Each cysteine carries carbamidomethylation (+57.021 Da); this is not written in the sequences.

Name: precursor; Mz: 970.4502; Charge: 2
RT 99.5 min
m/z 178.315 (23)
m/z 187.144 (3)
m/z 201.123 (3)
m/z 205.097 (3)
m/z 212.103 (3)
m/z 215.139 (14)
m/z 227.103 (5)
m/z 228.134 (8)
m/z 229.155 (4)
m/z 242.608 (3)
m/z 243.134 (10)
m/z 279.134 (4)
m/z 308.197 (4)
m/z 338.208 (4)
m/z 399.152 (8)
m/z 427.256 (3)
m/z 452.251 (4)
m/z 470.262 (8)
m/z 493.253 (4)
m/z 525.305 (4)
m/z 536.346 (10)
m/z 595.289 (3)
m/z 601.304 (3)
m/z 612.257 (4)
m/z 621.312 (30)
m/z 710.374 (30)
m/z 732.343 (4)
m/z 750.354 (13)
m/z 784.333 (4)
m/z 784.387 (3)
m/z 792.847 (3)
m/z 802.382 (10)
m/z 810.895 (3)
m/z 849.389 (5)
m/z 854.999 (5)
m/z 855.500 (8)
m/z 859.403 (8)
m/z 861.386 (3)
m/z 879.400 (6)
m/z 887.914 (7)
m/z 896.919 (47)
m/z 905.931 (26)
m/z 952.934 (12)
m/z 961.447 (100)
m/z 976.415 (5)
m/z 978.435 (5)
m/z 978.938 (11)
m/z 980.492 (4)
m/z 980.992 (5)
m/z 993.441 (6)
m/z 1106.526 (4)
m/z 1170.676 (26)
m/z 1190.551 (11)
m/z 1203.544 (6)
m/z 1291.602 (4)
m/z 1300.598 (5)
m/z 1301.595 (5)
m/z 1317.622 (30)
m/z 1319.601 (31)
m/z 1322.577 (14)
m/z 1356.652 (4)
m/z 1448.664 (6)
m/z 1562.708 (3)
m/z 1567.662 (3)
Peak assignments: nothing assigned
Hits: no reliable match

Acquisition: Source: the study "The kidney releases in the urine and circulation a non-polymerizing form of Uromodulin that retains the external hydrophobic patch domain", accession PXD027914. Sample from Homo sapiens. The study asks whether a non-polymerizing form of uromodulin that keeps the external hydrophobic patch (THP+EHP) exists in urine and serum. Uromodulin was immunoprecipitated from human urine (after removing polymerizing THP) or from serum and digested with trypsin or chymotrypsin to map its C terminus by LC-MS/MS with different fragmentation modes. Protease for the digest: chymotrypsin. The fragments were produced by HCD.